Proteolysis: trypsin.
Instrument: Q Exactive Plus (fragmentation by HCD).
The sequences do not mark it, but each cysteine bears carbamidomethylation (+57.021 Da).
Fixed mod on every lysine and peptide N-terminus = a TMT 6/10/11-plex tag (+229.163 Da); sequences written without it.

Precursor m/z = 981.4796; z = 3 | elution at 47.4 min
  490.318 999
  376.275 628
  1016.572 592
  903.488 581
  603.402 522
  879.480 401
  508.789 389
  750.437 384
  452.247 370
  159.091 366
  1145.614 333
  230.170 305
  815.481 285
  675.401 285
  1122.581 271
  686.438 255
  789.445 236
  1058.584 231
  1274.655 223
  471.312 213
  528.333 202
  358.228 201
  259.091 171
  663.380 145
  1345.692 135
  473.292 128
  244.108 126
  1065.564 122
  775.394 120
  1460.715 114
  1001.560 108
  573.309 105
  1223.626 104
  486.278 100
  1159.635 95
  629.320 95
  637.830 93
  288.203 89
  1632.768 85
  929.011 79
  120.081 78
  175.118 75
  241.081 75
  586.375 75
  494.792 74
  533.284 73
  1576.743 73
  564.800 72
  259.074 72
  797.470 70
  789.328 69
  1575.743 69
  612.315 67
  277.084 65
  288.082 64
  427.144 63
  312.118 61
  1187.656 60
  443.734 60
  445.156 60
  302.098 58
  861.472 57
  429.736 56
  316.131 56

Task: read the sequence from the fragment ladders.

The precursor is at m/z 981.4796, its charge is 3+, and its neutral mass is 2941.417 Da.

y series from the C-terminal end, starting value H2O + H+ (19.018):
y1 376.275: +357.257 = K(+229.16)
y2 490.318: +114.043 = N
y3 603.402: +113.084 = L/I
y4 750.437: +147.035 = M(+15.99)
y5 879.480: +129.043 = E
y6 1065.564: +186.084 = W
y7 1122.581: +57.017 = G
y8 1223.626: +101.045 = T
Gap between the last y ion and the whole peptide (MH+): 1718.80 = unidentified residues

b ladder, read from the N-terminal end, beginning with a proton (1.007):
b1 358.228: +357.221 = Q with the terminal +229.16
b2 471.312: +113.084 = L/I
b3 528.333: +57.021 = G
b4 675.401: +147.068 = F
b5 789.445: +114.044 = N
b6 903.488: +114.043 = N
b7 1016.572: +113.084 = L/I
b8 1145.614: +129.042 = E
b9 1274.655: +129.041 = E
b10 1345.692: +71.037 = A
b11 1460.715: +115.023 = D
b12 1575.743: +115.028 = D
b13 1632.768: +57.025 = G

The complement of y 1223.626 lies 87.04 from b 1632.768: S

The spectrum matches QLGFNNIEEADDGSTGWEM[+15.9949]LNK, whose calculated mass is 2941.417 Da. The steps do not tell L from I, so the letters chosen there are not shown by the ladders.

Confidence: 0.99
Explained peaks:
120.081 → Imm-F
159.091 → Imm-W
230.170 → intact tag
241.081 → internal EE-H2O
244.108 → internal GW
259.074 → internal EM[+15.9949]-H2O
259.091 → internal EE
277.084 → internal EM[+15.9949]
288.082 → internal DDG
302.098 → internal ADD
316.131 → internal WE
358.228 → b(1)
376.275 → y(1)
445.156 → internal EEAD
471.312 → b(2)
473.292 → y(2)-NH3
490.318 → y(2)
528.333 → b(3)
533.284 → y(6) 2+
586.375 → y(3)-NH3
603.402 → y(3)
612.315 → y(8) 2+
675.401 → b(4)
686.438 → y(4)-CH4SO
750.437 → y(4)
789.445 → b(5)
815.481 → y(5)-CH4SO
861.472 → y(5)-H2O
879.480 → y(5)
903.488 → b(6)
1001.560 → y(6)-CH4SO
1016.572 → b(7)
1058.584 → y(7)-CH4SO
1065.564 → y(6)
1122.581 → y(7)
1145.614 → b(8)
1159.635 → y(8)-CH4SO
1223.626 → y(8)
1274.655 → b(9)
1345.692 → b(10)
1460.715 → b(11)
1575.743 → b(12)
1576.743 → b(12) iso1
1632.768 → b(13)